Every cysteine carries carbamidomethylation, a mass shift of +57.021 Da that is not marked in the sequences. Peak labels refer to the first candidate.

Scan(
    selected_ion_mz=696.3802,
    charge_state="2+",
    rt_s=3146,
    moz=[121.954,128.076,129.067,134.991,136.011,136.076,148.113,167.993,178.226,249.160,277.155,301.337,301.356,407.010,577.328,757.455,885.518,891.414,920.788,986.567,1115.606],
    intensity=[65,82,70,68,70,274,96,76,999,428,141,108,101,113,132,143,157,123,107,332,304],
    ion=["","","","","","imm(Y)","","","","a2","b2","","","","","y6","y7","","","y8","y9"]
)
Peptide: LYETQNEIIIR [strong]
PTMs: none | Chemical formula: C62H102N16O20 | Theoretical neutral mass: 1390.7456 Da | Mass error: +0.2 ppm | Matched intensity: 45% | Bonds covered: 4 of 10 | Source protein: BEACH domain-containing protein, putative (PBANKA_0924200, A0A509AJU3) | Location: 74-84 | Measured neutral mass: 1390.746 Da

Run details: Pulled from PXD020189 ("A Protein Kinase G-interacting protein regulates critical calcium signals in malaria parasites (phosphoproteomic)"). The sample originates from Plasmodium berghei ANKA. The study examines how the cGMP-dependent protein kinase PKG controls calcium signals in malaria parasites through its partner protein ICM1. Phosphoproteomic analysis in Plasmodium berghei gametocytes maps a densely phosphorylated ICM1 region whose phosphorylation depends on PKG activity. Sample details: strain: ANKA. Cleaved with trypsin. Tandem mass spectra were obtained on Orbitrap Fusion Lumos.